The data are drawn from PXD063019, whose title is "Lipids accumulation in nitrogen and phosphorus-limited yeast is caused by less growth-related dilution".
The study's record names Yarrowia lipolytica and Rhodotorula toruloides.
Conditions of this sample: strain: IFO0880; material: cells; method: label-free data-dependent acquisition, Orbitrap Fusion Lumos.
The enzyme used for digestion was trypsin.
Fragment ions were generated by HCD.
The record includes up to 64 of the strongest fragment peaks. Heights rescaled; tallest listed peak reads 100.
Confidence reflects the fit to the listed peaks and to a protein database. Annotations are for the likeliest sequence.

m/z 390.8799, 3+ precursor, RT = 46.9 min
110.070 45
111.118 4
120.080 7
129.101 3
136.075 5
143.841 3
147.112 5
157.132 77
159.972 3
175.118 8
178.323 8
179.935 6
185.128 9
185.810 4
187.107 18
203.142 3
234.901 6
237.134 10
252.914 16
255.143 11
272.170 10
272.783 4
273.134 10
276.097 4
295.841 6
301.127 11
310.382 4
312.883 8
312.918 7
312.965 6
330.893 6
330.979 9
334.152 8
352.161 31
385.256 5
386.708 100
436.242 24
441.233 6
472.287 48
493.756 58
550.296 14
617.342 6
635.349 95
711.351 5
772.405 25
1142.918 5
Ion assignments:
386.708 → y_6^2+
635.349 → y_5
157.132 → a_2
493.756 → y_8^2+
472.287 → y_4
110.070 → immonium H
352.161 → int. DVH
772.405 → y_6
436.242 → y_7^2+
550.296 → y_9^2+
255.143 → y_2-NH3
301.127 → int. HY
273.134 → int. HY-CO
237.134 → int. VH
272.170 → y_2
185.128 → b_2
175.118 → y_1
441.233 → b_8-H2O^2+
617.342 → y_5-H2O
136.075 → immonium Y
385.256 → y_3
Likeliest peptide: AIDVHYSLPR
Est. probability: 0.99
Chemical formula: C53H83N15O15
Calculated mass: 1169.6193 Da
Share of listed intensity explained: 80%
Residues whose order the peaks leave open: none